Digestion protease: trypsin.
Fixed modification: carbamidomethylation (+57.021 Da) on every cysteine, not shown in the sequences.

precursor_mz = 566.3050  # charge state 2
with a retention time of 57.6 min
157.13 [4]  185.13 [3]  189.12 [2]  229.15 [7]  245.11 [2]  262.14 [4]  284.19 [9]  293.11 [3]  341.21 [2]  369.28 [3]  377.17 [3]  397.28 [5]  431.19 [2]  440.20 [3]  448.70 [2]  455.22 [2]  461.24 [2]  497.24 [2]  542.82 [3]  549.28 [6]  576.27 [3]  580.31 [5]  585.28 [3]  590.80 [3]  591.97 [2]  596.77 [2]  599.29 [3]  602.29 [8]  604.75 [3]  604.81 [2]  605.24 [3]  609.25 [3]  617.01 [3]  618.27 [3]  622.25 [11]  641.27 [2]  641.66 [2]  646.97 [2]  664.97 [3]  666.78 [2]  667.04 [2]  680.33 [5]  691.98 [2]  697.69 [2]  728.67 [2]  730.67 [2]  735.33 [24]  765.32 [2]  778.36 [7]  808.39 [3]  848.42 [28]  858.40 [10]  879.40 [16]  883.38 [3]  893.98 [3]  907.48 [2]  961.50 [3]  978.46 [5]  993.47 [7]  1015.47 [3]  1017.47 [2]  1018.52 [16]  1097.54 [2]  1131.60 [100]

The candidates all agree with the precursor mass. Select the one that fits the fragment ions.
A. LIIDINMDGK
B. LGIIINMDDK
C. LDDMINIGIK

Option: B; peptide: LGIIINMDDK.

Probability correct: 0.99
Annotated peaks:
m/z 245.11: y2-NH3
m/z 262.14: y2
m/z 284.19: b3
m/z 369.28: a4
m/z 377.17: y3
m/z 397.28: b4
m/z 622.25: y5
m/z 735.33: y6
m/z 848.42: y7
m/z 961.50: y8
m/z 1018.52: y9
m/z 1131.60: precursor